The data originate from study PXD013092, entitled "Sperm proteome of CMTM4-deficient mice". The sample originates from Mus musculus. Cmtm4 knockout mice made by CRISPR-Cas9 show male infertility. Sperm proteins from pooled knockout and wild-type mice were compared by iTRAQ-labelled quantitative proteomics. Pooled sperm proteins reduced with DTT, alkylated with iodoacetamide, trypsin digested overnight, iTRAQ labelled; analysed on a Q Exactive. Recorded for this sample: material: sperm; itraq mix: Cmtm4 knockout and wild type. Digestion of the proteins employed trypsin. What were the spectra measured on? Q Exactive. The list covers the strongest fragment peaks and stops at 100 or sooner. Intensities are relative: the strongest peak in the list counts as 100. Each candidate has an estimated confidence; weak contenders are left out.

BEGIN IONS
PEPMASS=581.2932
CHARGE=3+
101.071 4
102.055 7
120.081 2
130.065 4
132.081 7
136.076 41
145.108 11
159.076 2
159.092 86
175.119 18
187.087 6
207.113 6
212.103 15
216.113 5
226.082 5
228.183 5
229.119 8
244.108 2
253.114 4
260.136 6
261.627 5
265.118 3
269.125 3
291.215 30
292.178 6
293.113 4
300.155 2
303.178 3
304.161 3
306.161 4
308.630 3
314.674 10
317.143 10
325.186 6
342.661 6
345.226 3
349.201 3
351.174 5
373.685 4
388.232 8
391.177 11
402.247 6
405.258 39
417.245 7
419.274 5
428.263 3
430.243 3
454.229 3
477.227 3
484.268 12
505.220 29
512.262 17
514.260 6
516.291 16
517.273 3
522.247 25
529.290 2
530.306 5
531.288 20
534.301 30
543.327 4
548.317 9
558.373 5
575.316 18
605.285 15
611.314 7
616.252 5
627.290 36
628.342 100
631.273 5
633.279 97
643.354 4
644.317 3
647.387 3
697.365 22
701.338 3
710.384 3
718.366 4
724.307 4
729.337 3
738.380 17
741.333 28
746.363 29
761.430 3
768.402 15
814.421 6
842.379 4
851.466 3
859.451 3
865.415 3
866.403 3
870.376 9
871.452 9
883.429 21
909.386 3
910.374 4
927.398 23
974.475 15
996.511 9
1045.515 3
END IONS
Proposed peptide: [iTRAQ4plex]-DMNQILDAYENK[iTRAQ4plex]
Confidence: high
Cleavages seen: 11 of 11
Precursor neutral mass: 1740.858 Da
Order not shown by the fragments: none
What each peak is:
* 101.071 = imm. Q
* 102.055 = imm. E
* 136.076 = imm. Y
* 145.108 = intact tag
* 260.136 = b1
* 291.215 = y1
* 300.155 = internal LDA
* 388.232 = y2-NH3
* 391.177 = b2
* 405.258 = y2
* 477.227 = a3
* 505.220 = b3
* 516.291 = y3-H2O
* 517.273 = y3-NH3
* 534.301 = y3
* 605.285 = a4
* 616.252 = b4-NH3
* 633.279 = b4
* 697.365 = y4
* 718.366 = a5
* 729.337 = b5-NH3
* 746.363 = b5
* 768.402 = y5
* 859.451 = b6
* 865.415 = y6-H2O
* 866.403 = y6-NH3
* 883.429 = y6
* 974.475 = b7
* 996.511 = y7
* 1045.515 = b8